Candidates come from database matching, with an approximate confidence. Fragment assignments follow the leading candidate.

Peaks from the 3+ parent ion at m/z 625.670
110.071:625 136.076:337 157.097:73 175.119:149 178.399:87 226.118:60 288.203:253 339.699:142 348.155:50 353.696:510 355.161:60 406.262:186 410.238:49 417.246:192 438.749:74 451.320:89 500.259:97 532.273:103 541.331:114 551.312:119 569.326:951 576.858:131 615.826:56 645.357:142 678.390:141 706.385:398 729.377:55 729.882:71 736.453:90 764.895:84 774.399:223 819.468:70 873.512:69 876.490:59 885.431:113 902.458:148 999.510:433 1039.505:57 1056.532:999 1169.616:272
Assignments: 175.12 [y1], 288.20 [y2], 417.25 [y3], 532.27 [y4], 645.36 [y5], 774.40 [y6], 902.46 [y7], 999.51 [y8], 500.26 [y8 2+], 1056.53 [y9], 1169.62 [y10], 406.26 [b1], 569.33 [b2], 706.39 [b3], 353.70 [b3 2+], 819.47 [b4], 410.24 [b4 2+], 876.49 [b5], 438.75 [b5 2+], 615.83 [b8 2+], 729.88 [b10 2+], 885.43 [y7-NH3], 1039.51 [y9-NH3], 541.33 [a2], 678.39 [a3], 226.12 [int PQ], 355.16 [int PQE], 110.07 [immonium H], 136.08 [immonium Y]
Call: [TMTpro]-TYHLGPQEIDEIR
Confidence: high, 99%
Elemental formula: C77[13C]7H132N20[15N]2O26
Share of listed intensity explained: 88%
Bonds covered: 12 of 12
Protein: Large ribosomal subunit protein mL58 (MRPL20, P22354)
Protein's organism: Saccharomyces cerevisiae
Order not shown by the fragments: none

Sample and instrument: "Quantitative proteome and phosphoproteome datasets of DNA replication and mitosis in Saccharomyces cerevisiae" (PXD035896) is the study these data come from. Material from Saccharomyces cerevisiae was analysed. Digestion was done with trypsin. MS/MS fragmentation: HCD.